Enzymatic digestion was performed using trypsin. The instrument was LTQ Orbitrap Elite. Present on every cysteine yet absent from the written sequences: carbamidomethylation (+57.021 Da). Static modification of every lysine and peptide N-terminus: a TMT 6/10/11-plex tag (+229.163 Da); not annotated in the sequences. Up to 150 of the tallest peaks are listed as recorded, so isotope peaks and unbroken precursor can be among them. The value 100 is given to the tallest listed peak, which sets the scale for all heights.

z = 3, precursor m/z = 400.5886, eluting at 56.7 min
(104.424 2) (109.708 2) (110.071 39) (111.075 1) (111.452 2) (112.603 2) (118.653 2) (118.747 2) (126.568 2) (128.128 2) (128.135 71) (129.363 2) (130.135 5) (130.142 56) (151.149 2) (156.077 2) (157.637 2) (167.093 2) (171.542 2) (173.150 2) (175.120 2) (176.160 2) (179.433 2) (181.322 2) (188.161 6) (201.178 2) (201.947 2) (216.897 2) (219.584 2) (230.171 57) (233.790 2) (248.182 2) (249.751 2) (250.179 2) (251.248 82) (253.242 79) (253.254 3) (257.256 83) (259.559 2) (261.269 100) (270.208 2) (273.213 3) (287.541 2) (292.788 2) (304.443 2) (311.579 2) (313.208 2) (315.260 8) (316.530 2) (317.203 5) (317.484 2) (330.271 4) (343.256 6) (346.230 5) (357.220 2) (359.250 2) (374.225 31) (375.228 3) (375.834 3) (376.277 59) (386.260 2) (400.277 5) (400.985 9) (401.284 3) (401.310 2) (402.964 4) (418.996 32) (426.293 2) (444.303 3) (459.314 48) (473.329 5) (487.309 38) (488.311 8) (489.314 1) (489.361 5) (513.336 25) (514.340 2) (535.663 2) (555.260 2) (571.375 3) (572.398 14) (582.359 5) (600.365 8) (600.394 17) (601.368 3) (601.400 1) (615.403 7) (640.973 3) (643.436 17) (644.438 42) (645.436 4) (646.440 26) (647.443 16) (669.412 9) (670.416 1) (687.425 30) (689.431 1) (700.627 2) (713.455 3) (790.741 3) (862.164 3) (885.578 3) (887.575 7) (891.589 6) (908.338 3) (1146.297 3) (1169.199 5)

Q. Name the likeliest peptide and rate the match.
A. SGILSHK
Confidence: almost certain, 99%

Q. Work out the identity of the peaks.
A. 376.28 -> y1 | 513.34 -> y2 | 600.37 -> y3 | 713.46 -> y4 | 317.20 -> b1 | 374.23 -> b2 | 487.31 -> b3 | 600.39 -> b4 | 687.43 -> b5 | 359.25 -> y1-NH3 | 582.36 -> y3-H2O | 669.41 -> b5-H2O | 346.23 -> a2 | 459.31 -> a3 | 572.40 -> a4 | 110.07 -> H immonium | 230.17 -> whole tag | 128.13 -> reporter | 128.14 -> reporter | 130.14 -> reporter | 130.14 -> reporter | 111.08 -> H immonium isotope | 375.23 -> b2 isotope | 488.31 -> b3 isotope | 489.31 -> b3 2nd isotope | 514.34 -> y2 isotope | 601.37 -> y3 isotope | 601.40 -> b4 isotope | 670.42 -> b5-H2O isotope

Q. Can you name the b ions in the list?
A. b1, b2, b3, b4 and b5.

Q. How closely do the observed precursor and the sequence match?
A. Computed m/z 400.5886, giving 0.0 ppm error.

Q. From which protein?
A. Valacyclovir hydrolase (MGAL_10B057129, A0A8B6FH65), residues 80 to 86.

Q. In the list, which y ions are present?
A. y1, y2, y3 and y4.